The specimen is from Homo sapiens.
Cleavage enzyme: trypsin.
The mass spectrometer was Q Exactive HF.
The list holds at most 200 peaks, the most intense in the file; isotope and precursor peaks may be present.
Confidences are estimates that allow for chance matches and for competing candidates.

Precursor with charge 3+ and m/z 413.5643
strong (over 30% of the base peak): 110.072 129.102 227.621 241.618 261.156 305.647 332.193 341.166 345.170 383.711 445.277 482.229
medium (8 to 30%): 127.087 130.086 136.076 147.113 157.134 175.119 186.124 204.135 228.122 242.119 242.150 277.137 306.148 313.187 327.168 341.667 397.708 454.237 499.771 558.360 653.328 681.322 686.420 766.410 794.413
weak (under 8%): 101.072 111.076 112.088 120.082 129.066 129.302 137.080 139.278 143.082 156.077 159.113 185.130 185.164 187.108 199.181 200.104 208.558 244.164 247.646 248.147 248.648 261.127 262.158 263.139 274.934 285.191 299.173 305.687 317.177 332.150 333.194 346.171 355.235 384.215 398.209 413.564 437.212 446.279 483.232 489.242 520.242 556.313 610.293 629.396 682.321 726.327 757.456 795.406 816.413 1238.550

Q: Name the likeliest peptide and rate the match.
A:
  RMGHAGAIIAGGK | 99%

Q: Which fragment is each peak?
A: 101.07 (internal AG-CO) | 110.07 (imm H) | 111.08 (imm H isotope) | 112.09 (imm R-NH3) | 129.07 (internal AG) | 129.10 (y1-H2O) | 130.09 (y1-NH3) | 147.11 (y1) | 157.13 (internal AI-CO) | 185.13 (internal AI) | 186.12 (y2-H2O) | 187.11 (y2-NH3) | 200.10 (internal AGA) | 204.14 (y2) | 241.62 (b4++) | 242.12 (b4++ isotope) | 242.15 (internal GAI) | 261.16 (y3) | 262.16 (y3 isotope) | 277.14 (b5++) | 299.17 (internal IAGG) | 305.65 (b6++) | 306.15 (b6++ isotope) | 313.19 (internal AGAI) | 317.18 (a3) | 332.19 (y4) | 333.19 (y4 isotope) | 341.17 (b7++) | 341.67 (b7++ isotope) | 345.17 (b3) | 346.17 (b3 isotope) | 355.24 (internal GAII) | 397.71 (b8++) | 398.21 (b8++ isotope) | 413.56 (prec+++) | 445.28 (y5) | 446.28 (y5 isotope) | 454.24 (a4) | 482.23 (b4) | 483.23 (b4 isotope) | 558.36 (y6) | 610.29 (b6) | 629.40 (y7) | 653.33 (a7) | 681.32 (b7) | 682.32 (b7 isotope) | 686.42 (y8) | 757.46 (y9) | 766.41 (a8) | 794.41 (b8)